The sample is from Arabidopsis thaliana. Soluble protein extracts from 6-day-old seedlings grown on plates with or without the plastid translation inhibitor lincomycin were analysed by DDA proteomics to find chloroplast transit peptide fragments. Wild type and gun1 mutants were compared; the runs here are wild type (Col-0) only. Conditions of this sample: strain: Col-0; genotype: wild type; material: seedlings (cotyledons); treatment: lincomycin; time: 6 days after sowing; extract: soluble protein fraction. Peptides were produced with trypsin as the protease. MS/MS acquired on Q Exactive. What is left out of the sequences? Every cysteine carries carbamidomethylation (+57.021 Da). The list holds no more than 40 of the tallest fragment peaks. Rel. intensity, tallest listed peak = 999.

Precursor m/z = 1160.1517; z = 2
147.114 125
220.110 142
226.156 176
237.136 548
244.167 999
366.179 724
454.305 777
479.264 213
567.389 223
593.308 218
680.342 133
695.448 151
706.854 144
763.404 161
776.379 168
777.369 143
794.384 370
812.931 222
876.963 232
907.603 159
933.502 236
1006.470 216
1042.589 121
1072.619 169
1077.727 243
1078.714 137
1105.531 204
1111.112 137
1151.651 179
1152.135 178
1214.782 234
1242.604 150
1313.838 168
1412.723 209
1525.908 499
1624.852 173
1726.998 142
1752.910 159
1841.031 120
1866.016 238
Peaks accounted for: 147.114: y1+ +K | 244.167: y2+ +P | 454.305: y4+ +PL | 567.389: y5+ +L | 695.448: y6+ +Q | 907.603: y8+ +LV | 1214.782: y11+ +HGI | 1313.838: y12+ +V | 1525.908: y14+ +PD | 1726.998: y16+ +SN | 1841.031: y17+ +N | 237.136: b2+ +VH | 366.179: b3+ +E | 479.264: b4+ +L | 593.308: b5+ +N | 680.342: b6+ +S | 794.384: b7+ +N | 1006.470: b9+ +PD | 1105.531: b10+ +V | 1242.604: b11+ +H | 706.854: b13++ +GI | 763.404: b14++ +L | 1624.852: b15+ +V | 812.931: b15++ | 1752.910: b16+ +Q | 876.963: b16++ | 1866.016: b17+ +L | 933.502: b17++ | 226.156: y2-H2O+ | 776.379: b7-H2O+
Assignment: VHELNSNPDVHGILVQLPLPK (confidence 99%)
Calculated mass: 2318.2747 Da | Precursor mass error: +6.1 ppm | Explained intensity: 83% | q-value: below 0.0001 | Precursor neutral mass: 2318.289 Da